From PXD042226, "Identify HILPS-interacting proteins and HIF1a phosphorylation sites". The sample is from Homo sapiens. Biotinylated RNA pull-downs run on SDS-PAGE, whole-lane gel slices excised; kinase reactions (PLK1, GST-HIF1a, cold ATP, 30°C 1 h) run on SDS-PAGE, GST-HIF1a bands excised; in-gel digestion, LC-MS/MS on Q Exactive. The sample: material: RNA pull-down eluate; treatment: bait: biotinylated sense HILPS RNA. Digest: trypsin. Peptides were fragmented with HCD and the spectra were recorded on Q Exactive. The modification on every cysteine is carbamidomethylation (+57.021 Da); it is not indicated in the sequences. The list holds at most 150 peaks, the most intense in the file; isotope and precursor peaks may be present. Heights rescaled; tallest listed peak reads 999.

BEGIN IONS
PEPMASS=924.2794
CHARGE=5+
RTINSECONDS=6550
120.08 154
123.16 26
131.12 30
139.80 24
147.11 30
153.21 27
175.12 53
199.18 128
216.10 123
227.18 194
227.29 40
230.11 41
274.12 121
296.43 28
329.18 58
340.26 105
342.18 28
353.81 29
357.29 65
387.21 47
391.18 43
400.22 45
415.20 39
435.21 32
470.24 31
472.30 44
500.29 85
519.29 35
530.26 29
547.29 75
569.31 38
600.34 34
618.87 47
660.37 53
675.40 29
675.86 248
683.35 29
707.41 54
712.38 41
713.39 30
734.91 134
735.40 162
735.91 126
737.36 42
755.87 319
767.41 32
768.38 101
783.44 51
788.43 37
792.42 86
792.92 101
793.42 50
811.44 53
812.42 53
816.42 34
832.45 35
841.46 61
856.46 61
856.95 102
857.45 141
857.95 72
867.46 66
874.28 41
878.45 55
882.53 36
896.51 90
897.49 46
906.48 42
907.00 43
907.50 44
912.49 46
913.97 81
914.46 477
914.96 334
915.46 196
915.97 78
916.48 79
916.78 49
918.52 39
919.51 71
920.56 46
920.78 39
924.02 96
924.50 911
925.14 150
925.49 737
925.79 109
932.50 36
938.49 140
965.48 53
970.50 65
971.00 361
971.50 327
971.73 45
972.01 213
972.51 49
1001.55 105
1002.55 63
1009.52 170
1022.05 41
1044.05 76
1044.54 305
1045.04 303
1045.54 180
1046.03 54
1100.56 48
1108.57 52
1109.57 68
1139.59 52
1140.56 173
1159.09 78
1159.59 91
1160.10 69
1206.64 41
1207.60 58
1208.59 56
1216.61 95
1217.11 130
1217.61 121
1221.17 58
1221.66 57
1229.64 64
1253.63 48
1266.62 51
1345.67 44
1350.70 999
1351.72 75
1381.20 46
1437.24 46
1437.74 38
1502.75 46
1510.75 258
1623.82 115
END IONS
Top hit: TNIAFLQNVLNNQQFLAGTVDTQFIDENPELFQLRPAQNR (probable, 90%)
Precursor error: +4.2 ppm
Intensity explained: 9%
Bonds covered: 13 of 39
Protein: Pyruvate carboxylase, mitochondrial (PC, P11498)
Protein positions: 457-496
Neutral mass: 4616.361 Da
Stretches of unproven order: T1-N2, N8-V9, L10-Q23, E27-N28, P29-N39
Peak assignments: immonium F 120.08, y12++ 734.91, b2+ 216.10, b9+ 1001.55, y15++ 913.97, y17++ 1044.05, b5+ 547.29, y16++ 970.50, b9+ M+1 1002.55, y14++ 856.46, b3+ 329.18, y20-NH3++ 1207.60, b6+ 660.37, y1+ 175.12, b4+ 400.22, b7+ 788.43, a5+ 519.29, b5-NH3+ 530.26